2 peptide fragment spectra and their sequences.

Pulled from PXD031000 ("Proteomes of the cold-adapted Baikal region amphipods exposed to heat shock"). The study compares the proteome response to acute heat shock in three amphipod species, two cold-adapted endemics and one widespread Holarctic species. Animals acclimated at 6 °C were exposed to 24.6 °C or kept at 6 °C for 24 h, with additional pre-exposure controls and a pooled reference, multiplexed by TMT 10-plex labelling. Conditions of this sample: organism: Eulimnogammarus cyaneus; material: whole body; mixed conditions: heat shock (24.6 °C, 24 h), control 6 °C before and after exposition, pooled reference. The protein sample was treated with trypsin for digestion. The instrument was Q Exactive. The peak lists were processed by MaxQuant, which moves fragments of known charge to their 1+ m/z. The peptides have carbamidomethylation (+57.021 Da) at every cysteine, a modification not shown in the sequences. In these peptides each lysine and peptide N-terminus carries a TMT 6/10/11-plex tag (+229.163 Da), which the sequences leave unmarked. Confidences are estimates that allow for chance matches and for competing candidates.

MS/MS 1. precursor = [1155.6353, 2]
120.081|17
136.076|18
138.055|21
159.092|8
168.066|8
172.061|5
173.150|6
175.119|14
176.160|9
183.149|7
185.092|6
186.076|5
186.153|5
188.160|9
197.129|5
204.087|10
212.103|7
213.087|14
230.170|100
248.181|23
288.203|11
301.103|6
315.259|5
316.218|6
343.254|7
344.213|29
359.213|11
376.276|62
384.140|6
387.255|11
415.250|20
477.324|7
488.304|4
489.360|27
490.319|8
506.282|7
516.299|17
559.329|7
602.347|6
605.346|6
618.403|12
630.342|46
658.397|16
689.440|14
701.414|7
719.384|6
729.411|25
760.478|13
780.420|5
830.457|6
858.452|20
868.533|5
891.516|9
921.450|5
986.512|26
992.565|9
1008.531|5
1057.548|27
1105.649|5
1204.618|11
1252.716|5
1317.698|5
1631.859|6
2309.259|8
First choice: NATNVEQAFLTMAAEIK via the M+1 peak
Assignment confidence: almost certain
Fragment annotation: y1+ = 376.28; y2+ = 489.36; y3+ = 618.40; y4+ = 689.44; y5+ = 760.48; y6+ = 891.52; y7+ = 992.57; y8+ = 1105.65; y9+ = 1252.72; b1+ = 344.21; b2+ = 415.25; b3+ = 516.30; b4+ = 630.34; b5+ = 729.41; b6+ = 858.45; b7+ = 986.51; b8+ = 1057.55; b9+ = 1204.62; b10+ = 1317.70; a1+ = 316.22; a2+ = 387.26; a3+ = 488.30; a4+ = 602.35; a5+ = 701.41; a6+ = 830.46; prec+ = 2309.26; imm F = 120.08; whole tag = 230.17

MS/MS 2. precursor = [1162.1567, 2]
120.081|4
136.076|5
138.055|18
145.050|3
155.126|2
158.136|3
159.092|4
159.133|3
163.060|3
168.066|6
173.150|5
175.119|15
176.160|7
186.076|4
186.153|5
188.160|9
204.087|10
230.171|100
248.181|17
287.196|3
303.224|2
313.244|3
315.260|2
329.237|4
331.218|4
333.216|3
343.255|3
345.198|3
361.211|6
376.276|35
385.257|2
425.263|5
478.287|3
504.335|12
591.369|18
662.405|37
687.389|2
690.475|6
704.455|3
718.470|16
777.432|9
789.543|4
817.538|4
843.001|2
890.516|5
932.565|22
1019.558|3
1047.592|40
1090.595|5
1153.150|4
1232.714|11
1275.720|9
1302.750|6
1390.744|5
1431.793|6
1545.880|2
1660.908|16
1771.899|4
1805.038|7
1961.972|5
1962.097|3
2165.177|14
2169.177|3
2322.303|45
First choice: MKVDDLAAELDASQK via the M+2 peak
Assignment confidence: almost certain
Fragment annotation: y1+ = 376.28; y2+ = 504.34; y3+ = 591.37; y4+ = 662.41; y5+ = 777.43; y6+ = 890.52; y7+ = 1019.56; y8+ = 1090.60; b1+ = 361.21; b2+ = 718.47; b3+ = 817.54; b4+ = 932.57; b5+ = 1047.59; b8+ = 1302.75; b9+ = 1431.79; a1+ = 333.22; a2+ = 690.48; a3+ = 789.54; int KVDD = 687.39; whole tag = 230.17